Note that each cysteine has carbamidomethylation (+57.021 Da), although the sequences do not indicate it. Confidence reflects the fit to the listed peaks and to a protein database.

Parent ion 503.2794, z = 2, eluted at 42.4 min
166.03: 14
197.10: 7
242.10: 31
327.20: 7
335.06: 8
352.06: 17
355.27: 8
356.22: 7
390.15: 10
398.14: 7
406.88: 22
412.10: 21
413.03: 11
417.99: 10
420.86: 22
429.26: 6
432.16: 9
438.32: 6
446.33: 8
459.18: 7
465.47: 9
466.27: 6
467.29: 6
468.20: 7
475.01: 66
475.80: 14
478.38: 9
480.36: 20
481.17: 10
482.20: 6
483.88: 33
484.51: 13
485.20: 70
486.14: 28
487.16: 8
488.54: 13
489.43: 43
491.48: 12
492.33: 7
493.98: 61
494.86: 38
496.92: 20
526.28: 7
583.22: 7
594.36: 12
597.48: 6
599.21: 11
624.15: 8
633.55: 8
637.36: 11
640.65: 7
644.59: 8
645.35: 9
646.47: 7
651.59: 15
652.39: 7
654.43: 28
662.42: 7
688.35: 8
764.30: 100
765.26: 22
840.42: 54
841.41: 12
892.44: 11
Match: IKLGNQWF
Posterior probability: 0.99
Alternative assignments: n/a
PTMs: none | Bonds covered: 7 of 7 | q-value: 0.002 | Precursor neutral mass: 1004.544 Da | Order taken from the database: none
Assigned peaks: 166.03 y1+, 242.10 b2+, 327.20 a3+, 352.06 y2+, 355.27 b3+, 412.10 b4+, 420.86 b7++, 480.36 y3+, 493.98 precursor-H2O++, 526.28 b5+, 594.36 y4+, 637.36 b6-NH3+, 654.43 b6+, 764.30 y6+, 765.26 y6+ isotope, 840.42 b7+, 841.41 b7+ isotope, 892.44 y7+

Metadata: Conditions of this sample: run type: standard; material: synthetic tryptic peptide pool. Precursors were fragmented using CID; instrument: Orbitrap Fusion ETD. Expect fragment mass errors of up to 0.5 m/z. Origin: chemical peptide synthesis.